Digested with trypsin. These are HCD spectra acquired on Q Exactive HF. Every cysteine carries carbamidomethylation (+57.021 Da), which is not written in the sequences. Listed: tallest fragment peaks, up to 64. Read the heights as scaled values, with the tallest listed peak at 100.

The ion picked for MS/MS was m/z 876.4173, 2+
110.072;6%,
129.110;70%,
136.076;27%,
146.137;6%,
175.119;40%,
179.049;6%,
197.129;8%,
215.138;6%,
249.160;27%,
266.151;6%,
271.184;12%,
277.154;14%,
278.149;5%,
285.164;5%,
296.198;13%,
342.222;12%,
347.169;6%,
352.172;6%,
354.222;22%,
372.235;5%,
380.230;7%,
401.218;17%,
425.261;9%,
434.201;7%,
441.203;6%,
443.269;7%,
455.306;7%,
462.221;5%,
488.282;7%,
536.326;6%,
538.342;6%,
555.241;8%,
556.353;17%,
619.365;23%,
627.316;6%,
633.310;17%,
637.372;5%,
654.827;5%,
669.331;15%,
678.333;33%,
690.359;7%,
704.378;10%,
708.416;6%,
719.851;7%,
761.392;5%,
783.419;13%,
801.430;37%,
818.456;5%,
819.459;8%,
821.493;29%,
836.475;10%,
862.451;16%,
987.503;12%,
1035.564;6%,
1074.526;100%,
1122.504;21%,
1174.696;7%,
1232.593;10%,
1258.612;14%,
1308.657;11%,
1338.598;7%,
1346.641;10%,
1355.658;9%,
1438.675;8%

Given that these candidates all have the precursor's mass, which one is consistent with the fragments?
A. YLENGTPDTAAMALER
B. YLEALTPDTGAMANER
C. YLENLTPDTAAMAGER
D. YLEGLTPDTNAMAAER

A, that is, YLENGTPDTAAMALER. A count of matched b and y ions gives 9 for A, 3 for B, 4 for C and 3 for D.

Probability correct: 0.99
Peak assignments: [(175.119, "y1 +R"), (488.282, "y4 +ALE"), (690.359, "y6 +AM"), (761.392, "y7 +A"), (862.451, "y8 +T"), (1074.526, "y10 +PD"), (1232.593, "y12 +GT"), (1346.641, "y13 +N"), (277.154, "b2 +YL"), (249.160, "a2"), (136.076, "Imm-Y")]